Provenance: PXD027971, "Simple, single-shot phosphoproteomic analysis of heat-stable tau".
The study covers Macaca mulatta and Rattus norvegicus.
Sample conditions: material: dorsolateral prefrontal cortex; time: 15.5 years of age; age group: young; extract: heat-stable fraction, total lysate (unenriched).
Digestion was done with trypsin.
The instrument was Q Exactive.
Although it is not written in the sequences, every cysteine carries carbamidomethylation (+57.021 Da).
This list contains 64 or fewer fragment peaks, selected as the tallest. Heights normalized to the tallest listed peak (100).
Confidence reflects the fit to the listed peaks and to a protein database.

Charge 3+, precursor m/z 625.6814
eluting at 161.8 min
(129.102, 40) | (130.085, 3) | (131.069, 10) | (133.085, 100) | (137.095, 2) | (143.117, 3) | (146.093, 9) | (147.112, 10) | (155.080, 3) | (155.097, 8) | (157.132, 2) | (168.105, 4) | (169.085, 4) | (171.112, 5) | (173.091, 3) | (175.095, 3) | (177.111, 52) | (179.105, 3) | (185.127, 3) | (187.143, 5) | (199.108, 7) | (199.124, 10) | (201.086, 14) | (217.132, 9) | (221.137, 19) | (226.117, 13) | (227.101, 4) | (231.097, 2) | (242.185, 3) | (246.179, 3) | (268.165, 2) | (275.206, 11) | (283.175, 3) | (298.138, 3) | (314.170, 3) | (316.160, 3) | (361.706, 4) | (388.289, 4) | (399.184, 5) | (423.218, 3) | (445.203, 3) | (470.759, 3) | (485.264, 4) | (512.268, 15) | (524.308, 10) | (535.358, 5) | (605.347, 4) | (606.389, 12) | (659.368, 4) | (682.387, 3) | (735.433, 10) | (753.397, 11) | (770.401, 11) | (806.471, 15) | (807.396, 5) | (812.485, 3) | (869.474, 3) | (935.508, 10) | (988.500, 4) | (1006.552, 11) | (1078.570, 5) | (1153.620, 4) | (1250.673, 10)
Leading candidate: TPEALLPFAEAEAFLKK (99%)
Calculated monoisotopic mass: 1874.0190 Da; Intensity explained: 36%; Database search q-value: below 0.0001; Precursor neutral mass: 1874.022 Da; Order not shown by the fragments: T1-P2, E3-A4
Peak identities:
* 129.102 = y1-H2O+
* 130.085 = y1-NH3+
* 147.112 = y1+
* 171.112 = a2+
* 199.108 = b2+
* 275.206 = y2+
* 298.138 = PEA internal
* 314.170 = EAL internal
* 388.289 = y3+
* 399.184 = b4+
* 445.203 = PFAE internal
* 512.268 = b5+
* 524.308 = PEALL internal
* 535.358 = y4+
* 606.389 = y5+
* 682.387 = y12++
* 735.433 = y6+
* 806.471 = y7+
* 869.474 = b8+
* 935.508 = y8+
* 1006.552 = y9+
* 1153.620 = y10+
* 1250.673 = y11+